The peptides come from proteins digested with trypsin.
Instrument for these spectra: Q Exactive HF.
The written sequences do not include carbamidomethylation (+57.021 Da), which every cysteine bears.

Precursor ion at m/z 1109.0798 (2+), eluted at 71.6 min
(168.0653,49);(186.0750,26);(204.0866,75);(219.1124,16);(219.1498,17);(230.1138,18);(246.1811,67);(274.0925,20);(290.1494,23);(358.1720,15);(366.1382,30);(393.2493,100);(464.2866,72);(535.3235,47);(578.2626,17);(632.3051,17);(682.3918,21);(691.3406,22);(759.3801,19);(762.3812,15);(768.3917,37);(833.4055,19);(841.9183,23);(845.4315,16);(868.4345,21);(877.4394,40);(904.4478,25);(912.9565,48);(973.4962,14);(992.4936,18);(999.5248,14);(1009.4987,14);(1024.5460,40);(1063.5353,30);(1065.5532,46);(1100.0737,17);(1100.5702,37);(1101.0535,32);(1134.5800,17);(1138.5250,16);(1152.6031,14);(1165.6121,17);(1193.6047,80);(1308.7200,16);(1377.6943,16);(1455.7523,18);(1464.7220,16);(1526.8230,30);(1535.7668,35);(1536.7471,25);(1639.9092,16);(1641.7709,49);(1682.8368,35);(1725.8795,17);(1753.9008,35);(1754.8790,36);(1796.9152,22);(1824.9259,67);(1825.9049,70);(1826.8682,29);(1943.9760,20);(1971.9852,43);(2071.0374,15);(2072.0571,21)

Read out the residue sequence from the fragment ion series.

Precursor: m/z 1109.0798; charge: 2+; neutral mass: 2216.145 Da.

Stepping through the y ions from the C-terminus, beginning from water plus a proton (19.018):
y2 246.1811: +227.1633 = a gap consistent with K + V
y3 393.2493: +147.0682 = F
y4 464.2866: +71.0373 = A
y5 535.3235: +71.0369 = A
y6 682.3918: +147.0683 = F
y ion 1024.5460: +342.1542 = a gap, not read here
y ion 1152.6031: +128.0571 = Q
y ion 1308.7200: +156.1169 = R
y ion 1526.8230: +218.1030 = a gap consistent with A + F
y ion 1639.9092: +113.0862 = L/I
Delta mass, final y ion to intact peptide (MH+): 577.24 = a gap, not read here

b series from the N-terminal end, starting value H+ (1.007):
b ion 578.2626: +577.2553 = a gap, not read here
b ion 691.3406: +113.0780 = L/I
b ion 762.3812: +71.0406 = A
b ion 1065.5532: +303.1720 = a gap consistent with F + R
b ion 1193.6047: +128.0515 = Q
b ion 1377.6943: +184.0896 = a gap consistent with P + S
b ion 1464.7220: +87.0277 = S
b ion 1535.7668: +71.0448 = A
b ion 1682.8368: +147.0700 = F
b ion 1824.9259: +142.0891 = a gap consistent with A + A
b ion 1971.9852: +147.0593 = F
b ion 2071.0374: +99.0522 = V
Subtract the last b ion from the whole peptide (MH+, less water): 128.10 = K

Between the cleavages of b 762.3812 and y 1308.7200, by the precursor mass: 147.06 = F

From these steps alone: [577.2553]LAFRQ[184.0896]SAFAAFVK. Mass does not tell L from I, so L stands for either.

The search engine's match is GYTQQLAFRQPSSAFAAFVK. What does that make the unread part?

The gap of 577.2553 is GYTQQ, calculated 577.250.
The gap of 184.0896 is PS, calculated 184.085.
Calculated mass 2216.138 Da; observed 2216.145 Da.

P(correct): 0.99
Peak annotations: y2 +VK 246.1811, y3 +F 393.2493, y4 +A 464.2866, y5 +A 535.3235, y6 +F 682.3918, y10 1024.5460, y11 +Q 1152.6031, y12 +R 1308.7200, y13 +F 1455.7523, y14 +A 1526.8230, y15 +L 1639.9092, b5 578.2626, b6 +L 691.3406, b7 +A 762.3812, b9 +FR 1065.5532, b10 +Q 1193.6047, b12 +PS 1377.6943, b13 +S 1464.7220, b14 +A 1535.7668, b14++ 768.3917, b15 +F 1682.8368, b15++ 841.9183, b16++ +A 877.4394, b17 +A 1824.9259, b17++ 912.9565, b18 +F 1971.9852, b19 +V 2071.0374, y11-H2O 1134.5800, b14-H2O++ 759.3801, b15-NH3++ 833.4055, b16-H2O++ 868.4345, b17-NH3++ 904.4478, a10 1165.6121, a17 1796.9152, a18 1943.9760, parent-H2O++ 1100.0737, parent-NH3++ 1100.5702, AF internal 219.1124, TQ internal 230.1138, AFA internal 290.1494, TQQ internal 358.1720, b19 isotope 2072.0571